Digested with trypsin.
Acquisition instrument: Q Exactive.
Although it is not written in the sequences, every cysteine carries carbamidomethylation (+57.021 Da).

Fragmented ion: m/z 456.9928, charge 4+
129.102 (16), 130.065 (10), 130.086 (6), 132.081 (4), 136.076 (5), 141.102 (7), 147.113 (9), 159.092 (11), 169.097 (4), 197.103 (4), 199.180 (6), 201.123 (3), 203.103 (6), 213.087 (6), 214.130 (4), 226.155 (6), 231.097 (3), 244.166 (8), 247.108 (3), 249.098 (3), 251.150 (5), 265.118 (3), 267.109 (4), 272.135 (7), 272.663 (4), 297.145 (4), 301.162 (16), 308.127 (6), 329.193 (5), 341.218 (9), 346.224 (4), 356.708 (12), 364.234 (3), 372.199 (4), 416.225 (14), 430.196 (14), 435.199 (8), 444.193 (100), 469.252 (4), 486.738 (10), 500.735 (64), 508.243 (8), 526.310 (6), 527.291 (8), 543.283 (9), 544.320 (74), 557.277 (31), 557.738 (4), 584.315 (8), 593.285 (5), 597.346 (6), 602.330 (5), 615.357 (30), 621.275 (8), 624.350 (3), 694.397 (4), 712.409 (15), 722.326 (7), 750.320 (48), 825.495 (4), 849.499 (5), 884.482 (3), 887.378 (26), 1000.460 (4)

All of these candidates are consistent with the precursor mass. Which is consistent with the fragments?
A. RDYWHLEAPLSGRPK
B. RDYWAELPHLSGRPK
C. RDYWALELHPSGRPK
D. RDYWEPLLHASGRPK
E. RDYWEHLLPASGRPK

Select E (RDYWEHLLPASGRPK). Counting the matched b and y ions gives 10 for A, 7 for B, 7 for C, 9 for D and 17 for E.

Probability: 99%
Peak assignments:
444.19 b6 2+
544.32 y5
500.74 b7 2+
750.32 b5
557.28 b8 2+
615.36 y6
887.38 b6
301.16 internal-SGR
129.10 y1-H2O
712.41 y7
356.71 y7 2+
159.09 imm W
147.11 y1
527.29 y5-NH3
244.17 y2
621.28 b4
435.20 b3
722.33 a5
272.14 b2
141.10 internal-PA-CO
226.16 y2-H2O
597.35 y6-H2O
130.09 y1-NH3
526.31 y5-H2O
251.15 internal-HL
593.29 a4
136.08 imm Y
1000.46 b7
469.25 internal-PASGR
272.66 y5 2+
825.50 y8
169.10 internal-PA
372.20 internal-ASGR
267.11 internal-EH
214.13 internal-GR
694.40 y7-H2O
364.23 internal-HLL
249.10 internal-EH-H2O